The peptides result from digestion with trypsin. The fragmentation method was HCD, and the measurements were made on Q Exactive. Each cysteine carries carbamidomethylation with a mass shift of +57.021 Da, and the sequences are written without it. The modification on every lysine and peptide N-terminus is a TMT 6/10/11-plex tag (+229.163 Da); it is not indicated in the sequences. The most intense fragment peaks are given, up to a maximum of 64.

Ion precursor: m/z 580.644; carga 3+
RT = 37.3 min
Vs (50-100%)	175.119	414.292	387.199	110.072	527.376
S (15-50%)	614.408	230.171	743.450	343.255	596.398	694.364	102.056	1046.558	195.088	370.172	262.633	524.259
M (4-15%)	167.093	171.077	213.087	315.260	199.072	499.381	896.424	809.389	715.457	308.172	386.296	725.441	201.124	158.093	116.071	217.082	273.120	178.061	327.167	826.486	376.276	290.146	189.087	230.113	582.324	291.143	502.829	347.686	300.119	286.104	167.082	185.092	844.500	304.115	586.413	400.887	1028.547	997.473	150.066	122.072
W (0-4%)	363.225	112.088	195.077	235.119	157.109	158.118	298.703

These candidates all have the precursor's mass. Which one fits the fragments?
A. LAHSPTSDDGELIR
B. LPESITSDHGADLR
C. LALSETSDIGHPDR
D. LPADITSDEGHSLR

LALSETSDIGHPDR, labeled C. Matching b and y ions: 3 for A, 2 for B, 18 for C and 2 for D.

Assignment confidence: 0.99
Fragment matches: 175.119 = y1, 414.292 = b2, 387.199 = y3, 110.072 = imm H, 527.376 = b3, 614.408 = b4, 230.171 = tag ion, 743.450 = b5, 343.255 = b1, 596.398 = b4-H2O, 694.364 = y6, 102.056 = imm E, 1046.558 = b8, 195.088 = int GH, 370.172 = y3-NH3, 262.633 = y4++, 524.259 = y4, 167.093 = int GH-CO, 171.077 = int TS-H2O, 213.087 = int PD, 315.260 = a1, 199.072 = int SE-H2O, 499.381 = a3, 896.424 = y8, 809.389 = y7, 715.457 = a5, 308.172 = int IGH, 386.296 = a2, 725.441 = b5-H2O, 201.124 = int LS, 158.093 = y1-NH3, 217.082 = int SE, 273.120 = y2-NH3, 826.486 = b6-H2O, 290.146 = y2, 189.087 = int TS, 291.143 = y5++, 347.686 = y6++, 286.104 = int TSD-H2O, 185.092 = int PD-CO, 844.500 = b6, 304.115 = int TSD, 586.413 = a4, 1028.547 = b8-H2O, 997.473 = y9, 112.088 = imm R-NH3, 235.119 = int HP, 157.109 = y1-H2O